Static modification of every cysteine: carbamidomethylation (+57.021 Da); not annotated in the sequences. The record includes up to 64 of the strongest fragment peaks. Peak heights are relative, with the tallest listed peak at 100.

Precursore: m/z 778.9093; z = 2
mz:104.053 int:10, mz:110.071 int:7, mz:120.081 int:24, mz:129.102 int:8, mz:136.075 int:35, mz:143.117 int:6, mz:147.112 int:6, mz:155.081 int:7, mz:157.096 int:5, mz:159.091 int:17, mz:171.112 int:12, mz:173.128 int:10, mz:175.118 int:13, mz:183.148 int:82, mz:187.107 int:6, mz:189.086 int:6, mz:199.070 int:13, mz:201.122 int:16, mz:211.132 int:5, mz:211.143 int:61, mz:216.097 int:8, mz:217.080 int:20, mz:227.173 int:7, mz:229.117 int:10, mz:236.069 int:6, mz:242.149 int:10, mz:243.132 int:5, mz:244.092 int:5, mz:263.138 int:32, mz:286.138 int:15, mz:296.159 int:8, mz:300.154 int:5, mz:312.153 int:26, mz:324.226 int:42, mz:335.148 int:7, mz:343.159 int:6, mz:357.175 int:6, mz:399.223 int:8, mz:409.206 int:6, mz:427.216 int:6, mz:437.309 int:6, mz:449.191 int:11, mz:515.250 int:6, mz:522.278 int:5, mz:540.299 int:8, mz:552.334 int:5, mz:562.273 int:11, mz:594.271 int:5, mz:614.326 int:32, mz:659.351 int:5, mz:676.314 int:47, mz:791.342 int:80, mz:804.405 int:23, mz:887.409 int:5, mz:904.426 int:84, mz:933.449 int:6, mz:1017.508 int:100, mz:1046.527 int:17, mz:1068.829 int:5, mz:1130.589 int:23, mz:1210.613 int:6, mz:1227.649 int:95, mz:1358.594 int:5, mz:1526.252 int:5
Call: DTLPILIDNLNCR
Reliability: 99%
Calculated mass: 1555.8028 Da
Precursor mass error: +0.8 ppm
Source protein: Scavenger receptor cysteine-rich type 1 protein M130-like (LOC116306028, A0A6P8IWY9)
Location: 1092-1104
Termini: one end was not made by the enzyme
Order not fixed by the main ion series: D1-T2
Annotated peaks: 175.118: y1, 183.148: internal LP-CO, 189.086: a2, 199.070: b2-H2O, 201.122: internal ID-CO, 211.143: internal LP, 217.080: b2, 227.173: internal IL, 229.117: internal ID, 312.153: b3-H2O, 324.226: internal LPI, 335.148: y2, 343.159: internal IDN, 399.223: a4, 409.206: b4-H2O, 427.216: b4, 437.309: internal LPIL, 449.191: y3, 540.299: b5, 552.334: internal PILID, 562.273: y4, 614.326: y10(2+), 676.314: y5, 791.342: y6, 904.426: y7, 1017.508: y8, 1130.589: y9, 1210.613: y10-NH3, 1227.649: y10

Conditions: The material is from Actinia fragacea. Recorded for this sample: extract: SDT buffer protein extract, trypsin digest. The sample was digested using trypsin. The instrument used was Q Exactive HF.